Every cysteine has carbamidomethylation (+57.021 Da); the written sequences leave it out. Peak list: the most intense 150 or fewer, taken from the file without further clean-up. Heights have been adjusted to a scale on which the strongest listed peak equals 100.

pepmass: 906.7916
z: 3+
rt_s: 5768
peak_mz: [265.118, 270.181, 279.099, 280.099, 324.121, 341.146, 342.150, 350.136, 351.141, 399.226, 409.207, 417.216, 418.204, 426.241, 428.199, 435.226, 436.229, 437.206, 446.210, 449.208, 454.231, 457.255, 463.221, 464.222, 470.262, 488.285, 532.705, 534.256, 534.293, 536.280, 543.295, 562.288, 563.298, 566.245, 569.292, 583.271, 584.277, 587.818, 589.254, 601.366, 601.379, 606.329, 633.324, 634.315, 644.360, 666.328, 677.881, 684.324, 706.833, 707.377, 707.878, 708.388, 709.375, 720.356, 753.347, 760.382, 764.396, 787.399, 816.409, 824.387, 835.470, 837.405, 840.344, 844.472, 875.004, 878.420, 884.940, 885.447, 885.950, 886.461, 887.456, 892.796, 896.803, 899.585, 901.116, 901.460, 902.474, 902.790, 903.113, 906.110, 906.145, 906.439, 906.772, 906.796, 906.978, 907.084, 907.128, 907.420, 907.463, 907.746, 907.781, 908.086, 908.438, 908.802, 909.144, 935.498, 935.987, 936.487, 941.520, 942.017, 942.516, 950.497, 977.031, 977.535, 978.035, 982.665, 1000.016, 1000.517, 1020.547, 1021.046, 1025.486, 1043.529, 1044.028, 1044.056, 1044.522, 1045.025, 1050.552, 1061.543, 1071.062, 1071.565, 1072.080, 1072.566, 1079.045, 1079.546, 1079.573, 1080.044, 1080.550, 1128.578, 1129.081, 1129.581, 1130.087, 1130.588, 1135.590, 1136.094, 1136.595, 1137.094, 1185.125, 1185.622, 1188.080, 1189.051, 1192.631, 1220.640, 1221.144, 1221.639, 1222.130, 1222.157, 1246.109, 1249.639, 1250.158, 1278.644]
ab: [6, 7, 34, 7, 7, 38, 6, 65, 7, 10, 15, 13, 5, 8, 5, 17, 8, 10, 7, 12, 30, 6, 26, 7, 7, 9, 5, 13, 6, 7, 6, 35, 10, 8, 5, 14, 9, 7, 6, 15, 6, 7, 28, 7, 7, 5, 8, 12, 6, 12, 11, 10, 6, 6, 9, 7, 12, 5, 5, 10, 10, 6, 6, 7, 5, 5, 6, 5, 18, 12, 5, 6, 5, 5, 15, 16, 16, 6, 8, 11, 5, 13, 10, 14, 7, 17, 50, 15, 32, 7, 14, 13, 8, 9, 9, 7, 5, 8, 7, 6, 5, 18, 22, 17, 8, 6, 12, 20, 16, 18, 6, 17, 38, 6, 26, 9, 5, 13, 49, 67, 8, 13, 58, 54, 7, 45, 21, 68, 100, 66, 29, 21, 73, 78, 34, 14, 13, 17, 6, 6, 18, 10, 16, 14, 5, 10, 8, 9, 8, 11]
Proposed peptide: YDAIIASEVVEHINDVDSFIGNIGK (90%)
PTMs: none; Formula: C121H188N30O41; Theoretical neutral mass: 2717.3548 Da; Precursor error: -0.7 ppm; Cleavages seen: 9 of 24; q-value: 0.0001
What each peak is: 279.099 = b2, 280.099 = b2 isotope, 350.136 = b3, 351.141 = b3 isotope, 435.226 = a4, 436.229 = a4 isotope, 449.208 = int. VDSF, 463.221 = b4, 464.222 = b4 isotope, 488.285 = y5, 601.366 = y6, 835.470 = y8, 884.940 = b16++, 885.447 = b16++ isotope, 901.116 = p-NH3+++, 906.796 = p+++, 950.497 = y9, 1043.529 = b10-H2O, 1061.543 = b10, 1128.578 = y21++, 1129.081 = y21++ isotope, 1129.581 = y21++ 2nd isotope, 1130.087 = y21++ 3rd isotope, 1185.125 = y22++, 1185.622 = y22++ isotope, 1220.640 = y23++, 1221.144 = y23++ isotope, 1221.639 = y23++ 2nd isotope, 1222.130 = y23++ 3rd isotope, 1278.644 = y12

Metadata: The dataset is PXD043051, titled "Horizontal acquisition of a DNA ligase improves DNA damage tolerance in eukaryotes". Species: Adineta vaga. Sample details: material: whole animal soluble protein extract. For digestion, trypsin was used. Recorded on timsTOF Pro.